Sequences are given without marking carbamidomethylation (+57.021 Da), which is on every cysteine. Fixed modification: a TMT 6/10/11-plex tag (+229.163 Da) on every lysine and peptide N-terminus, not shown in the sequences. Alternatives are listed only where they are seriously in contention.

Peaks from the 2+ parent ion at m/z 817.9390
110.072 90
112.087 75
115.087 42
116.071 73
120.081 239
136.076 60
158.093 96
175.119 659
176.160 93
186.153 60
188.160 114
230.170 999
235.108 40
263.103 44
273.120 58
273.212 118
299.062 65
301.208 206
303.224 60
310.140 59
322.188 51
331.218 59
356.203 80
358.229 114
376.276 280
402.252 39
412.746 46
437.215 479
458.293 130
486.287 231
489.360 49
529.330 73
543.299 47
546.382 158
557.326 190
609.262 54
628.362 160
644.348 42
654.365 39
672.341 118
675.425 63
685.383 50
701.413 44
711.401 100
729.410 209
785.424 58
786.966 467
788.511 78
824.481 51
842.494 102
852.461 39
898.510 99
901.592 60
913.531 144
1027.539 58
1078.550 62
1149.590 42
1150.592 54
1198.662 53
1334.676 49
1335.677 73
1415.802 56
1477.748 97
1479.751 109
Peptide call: AGQAATLALGDFDR (prob. 0.99)
Mods: only the fixed ones
Calculated monoisotopic mass: 1633.8627 Da
Error: +0.5 ppm
Intensity explained: 63%
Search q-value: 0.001
Source protein: GTP-binding protein 2 (Gtpbp2, Q3UJK4)
Residues: 471-484
Observed mass: 1633.863 Da
Identified fragments:
y1	175.12
y3	437.22
y5	609.26
y10	1078.55
y11	1149.59
y13	1334.68
b1	301.21
b2	358.23
b3	486.29
b4	557.33
b5	628.36
b6	729.41
b7	842.49
b8	913.53
b11	1198.66
y1-NH3	158.09
y2-NH3	273.12
b6-H2O	711.40
b7-H2O	824.48
a1	273.21
a3	458.29
a4	529.33
a6	701.41
int. DF-CO	235.11
int. DF	263.10
imm(R-NH3)	112.09
imm(F)	120.08
whole tag	230.17
y11 iso1	1150.59
y13 iso1	1335.68

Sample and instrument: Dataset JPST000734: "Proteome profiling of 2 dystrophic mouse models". The analysed material came from Mus musculus. Sample details: strain: C57BL/6 background; material: tibialis anterior muscle; health: mixed: healthy and Duchenne muscular dystrophy models; time: 16 weeks of age; multiplexed genotypes: wild type, mdx, mdx52 (3 mice each); fraction: IEF fraction 32. Proteolytic enzyme: trypsin. Note that the data were acquired on Q Exactive with HCD fragmentation.